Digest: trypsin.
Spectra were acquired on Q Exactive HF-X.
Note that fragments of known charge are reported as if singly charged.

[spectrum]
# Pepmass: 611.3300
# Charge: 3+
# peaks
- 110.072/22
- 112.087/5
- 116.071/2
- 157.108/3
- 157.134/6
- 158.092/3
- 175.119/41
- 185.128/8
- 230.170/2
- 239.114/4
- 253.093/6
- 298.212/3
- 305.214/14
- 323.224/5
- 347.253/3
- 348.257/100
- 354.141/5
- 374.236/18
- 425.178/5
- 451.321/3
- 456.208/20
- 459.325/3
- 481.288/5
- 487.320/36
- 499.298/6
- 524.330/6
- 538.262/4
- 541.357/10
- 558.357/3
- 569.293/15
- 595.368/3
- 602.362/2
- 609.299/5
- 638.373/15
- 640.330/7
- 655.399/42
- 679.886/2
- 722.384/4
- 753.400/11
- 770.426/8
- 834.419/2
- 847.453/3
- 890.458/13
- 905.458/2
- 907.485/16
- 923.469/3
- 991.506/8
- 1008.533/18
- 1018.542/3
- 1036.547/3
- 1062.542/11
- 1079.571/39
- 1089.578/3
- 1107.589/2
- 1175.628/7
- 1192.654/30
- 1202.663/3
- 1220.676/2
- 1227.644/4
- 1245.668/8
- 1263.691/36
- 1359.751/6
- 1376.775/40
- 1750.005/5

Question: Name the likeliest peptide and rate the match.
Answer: (+304.21)-C(+47.98)LALATHDNPLRR (90%)

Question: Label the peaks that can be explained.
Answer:
- Imm-H, 110.072
- Imm-R-NH3, 112.087
- y1-H2O, 157.108
- int. LA-CO, 157.134
- y1-NH3, 158.092
- y1, 175.119
- int. LA, 185.128
- int. TH, 239.114
- int. HD, 253.093
- int. LAL, 298.212
- cleaved tag, 305.214
- int. THD, 354.141
- int. ATHD, 425.178
- b1, 456.208
- int. NPLR, 481.288
- y4-NH3, 524.330
- y4, 541.357
- b2, 569.293
- y5-NH3, 638.373
- b3, 640.330
- y5, 655.399
- y12-H2O^2, 679.886
- y6, 770.426
- y7-NH3, 890.458
- y7, 907.485
- y8-NH3, 991.506
- y8, 1008.533
- y9, 1079.571
- y10-NH3, 1175.628
- y10, 1192.654
- y11, 1263.691
- y12-NH3, 1359.751
- y12, 1376.775

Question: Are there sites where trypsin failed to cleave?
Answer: Total missed: 1 (after R12).